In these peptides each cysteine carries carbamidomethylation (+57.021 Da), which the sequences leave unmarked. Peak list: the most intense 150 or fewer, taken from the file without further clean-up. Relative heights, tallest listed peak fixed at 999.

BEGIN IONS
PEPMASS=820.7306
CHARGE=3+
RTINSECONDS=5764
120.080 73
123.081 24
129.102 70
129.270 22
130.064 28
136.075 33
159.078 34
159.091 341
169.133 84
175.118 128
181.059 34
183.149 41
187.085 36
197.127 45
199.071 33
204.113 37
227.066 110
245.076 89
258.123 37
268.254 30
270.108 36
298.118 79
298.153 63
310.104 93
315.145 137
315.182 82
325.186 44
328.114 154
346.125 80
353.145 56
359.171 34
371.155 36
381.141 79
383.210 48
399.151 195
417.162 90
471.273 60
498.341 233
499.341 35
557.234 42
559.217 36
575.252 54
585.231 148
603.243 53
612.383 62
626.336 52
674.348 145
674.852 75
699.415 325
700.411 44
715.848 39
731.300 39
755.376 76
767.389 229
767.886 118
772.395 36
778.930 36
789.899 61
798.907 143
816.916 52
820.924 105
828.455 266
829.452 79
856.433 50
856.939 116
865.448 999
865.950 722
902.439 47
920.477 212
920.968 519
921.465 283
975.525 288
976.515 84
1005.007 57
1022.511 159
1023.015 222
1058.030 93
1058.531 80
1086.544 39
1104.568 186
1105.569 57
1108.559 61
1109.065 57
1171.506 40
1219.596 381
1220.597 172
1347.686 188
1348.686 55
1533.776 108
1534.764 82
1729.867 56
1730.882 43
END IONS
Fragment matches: 175.118 y1; 498.341 y4; 612.383 y5; 699.415 y6; 828.455 y7; 975.525 y8; 1104.568 y9; 1219.596 y10; 1347.686 y11; 674.348 y11²⁺; 1533.776 y12; 767.389 y12²⁺; 816.916 y13²⁺; 865.448 y14²⁺; 1022.511 y16²⁺; 1058.030 y17²⁺; 1108.559 y18²⁺; 245.076 b2; 346.125 b3; 417.162 b4; 603.243 b5; 731.300 b6; 856.433 y14-H2O²⁺; 856.939 y14-NH3²⁺; 920.477 y15-H2O²⁺; 920.968 y15-NH3²⁺; 227.066 b2-H2O; 328.114 b3-H2O; 399.151 b4-H2O; 585.231 b5-H2O; 169.133 internal PV-CO; 197.127 internal PV; 258.123 internal AW; 315.145 internal WQ; 315.182 internal WK; 325.186 internal QPV; 359.171 internal TAW; 383.210 internal PVW; 755.376 internal PVWKDE; 120.080 immonium F; 159.091 immonium W; 499.341 y4 M+1; 674.852 y11²⁺ M+1; 767.886 y12²⁺ M+1; 829.452 y7 M+1; 865.950 y14²⁺ M+1; 921.465 y15-NH3²⁺ M+1; 1023.015 y16²⁺ M+1; 1058.531 y17²⁺ M+1; 1105.569 y9 M+1; 1109.065 y18²⁺ M+1; 1220.597 y10 M+1; 1348.686 y11 M+1
Suggested sequence: EDTAWQPVWKDEFESNPLLR
How sure: very strong
Close rivals: none
Modifications: none | Molecular formula: C112H162N28O35 | Calculated monoisotopic mass: 2459.1757 Da | Error: -2.3 ppm | Matched intensity: 81% | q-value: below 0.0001 | Protein: Omega-6 fatty acid desaturase (KIW84_040250, A0A9D4X867) | Species: Pisum sativum | Order not shown by the fragments: E1-D2, P17-L19

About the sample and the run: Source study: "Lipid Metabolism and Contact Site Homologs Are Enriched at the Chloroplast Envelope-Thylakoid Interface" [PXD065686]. Taxonomy: Lathyrus oleraceus. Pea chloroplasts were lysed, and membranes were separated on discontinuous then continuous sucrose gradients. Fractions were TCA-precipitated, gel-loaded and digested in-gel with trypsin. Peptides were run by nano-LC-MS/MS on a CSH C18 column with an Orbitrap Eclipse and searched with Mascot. Sample conditions: material: chloroplast membrane fraction; extract: sucrose gradient membrane fraction, in-gel tryptic digest. The digesting enzyme was trypsin. Instrument of acquisition: Orbitrap Eclipse.